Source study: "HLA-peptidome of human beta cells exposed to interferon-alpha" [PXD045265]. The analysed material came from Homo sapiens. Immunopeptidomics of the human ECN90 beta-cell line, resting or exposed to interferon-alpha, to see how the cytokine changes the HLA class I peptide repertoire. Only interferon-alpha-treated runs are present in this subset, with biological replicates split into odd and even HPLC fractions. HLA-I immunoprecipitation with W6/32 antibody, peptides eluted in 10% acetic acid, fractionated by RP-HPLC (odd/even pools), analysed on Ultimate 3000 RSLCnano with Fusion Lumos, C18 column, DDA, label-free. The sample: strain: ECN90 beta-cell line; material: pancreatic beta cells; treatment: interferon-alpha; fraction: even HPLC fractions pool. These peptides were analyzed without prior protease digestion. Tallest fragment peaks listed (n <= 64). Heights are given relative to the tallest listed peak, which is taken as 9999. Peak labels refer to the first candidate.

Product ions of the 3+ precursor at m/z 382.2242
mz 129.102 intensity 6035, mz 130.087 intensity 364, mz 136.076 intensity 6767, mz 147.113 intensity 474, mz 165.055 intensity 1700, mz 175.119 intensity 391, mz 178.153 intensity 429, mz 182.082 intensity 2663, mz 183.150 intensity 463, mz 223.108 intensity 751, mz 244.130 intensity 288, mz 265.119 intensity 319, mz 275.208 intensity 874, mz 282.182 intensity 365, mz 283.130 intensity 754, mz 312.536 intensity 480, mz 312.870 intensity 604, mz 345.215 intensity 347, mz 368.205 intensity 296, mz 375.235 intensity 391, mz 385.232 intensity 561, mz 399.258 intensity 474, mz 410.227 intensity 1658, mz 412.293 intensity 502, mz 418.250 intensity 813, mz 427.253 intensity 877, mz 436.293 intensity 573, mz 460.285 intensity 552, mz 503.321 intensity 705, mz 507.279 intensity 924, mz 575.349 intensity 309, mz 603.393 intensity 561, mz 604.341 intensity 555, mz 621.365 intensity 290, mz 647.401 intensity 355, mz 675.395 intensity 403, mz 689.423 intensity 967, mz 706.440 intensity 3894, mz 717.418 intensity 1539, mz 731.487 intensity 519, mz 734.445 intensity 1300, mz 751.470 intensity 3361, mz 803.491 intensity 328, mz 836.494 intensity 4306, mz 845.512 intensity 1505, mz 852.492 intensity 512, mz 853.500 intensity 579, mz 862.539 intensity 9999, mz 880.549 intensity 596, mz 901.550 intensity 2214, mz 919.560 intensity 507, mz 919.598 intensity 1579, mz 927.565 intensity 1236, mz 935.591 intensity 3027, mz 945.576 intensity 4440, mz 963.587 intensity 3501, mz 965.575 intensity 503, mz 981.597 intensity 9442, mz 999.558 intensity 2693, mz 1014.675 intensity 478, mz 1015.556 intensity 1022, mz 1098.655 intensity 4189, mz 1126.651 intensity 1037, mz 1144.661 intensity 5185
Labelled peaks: [(136.08, "Y immonium"), (182.08, "y1+"), (265.12, "y2-H2O+"), (283.13, "y2+"), (368.21, "internal NRP"), (399.26, "a3+"), (410.23, "b3-NH3+"), (427.25, "b3+"), (436.29, "internal PPIK"), (507.28, "b4-NH3+"), (621.37, "b5+"), (717.42, "b6-NH3+"), (734.45, "b6+"), (845.51, "b7-NH3+"), (862.54, "b7+"), (935.59, "a8+"), (945.58, "b8-H2O+"), (963.59, "b8+"), (1144.66, "prec+")]
Proposed sequence: RNRPPIKTY 99%
PTMs: none
Precursor error: -0.4 ppm
Intensity explained: 44%
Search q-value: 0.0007
Source protein: BRD4-interacting chromatin-remodeling complex-associated protein (BICRA, Q9NZM4)
Location: 1292-1300
Taxon: Homo sapiens
Measured neutral mass: 1143.651 Da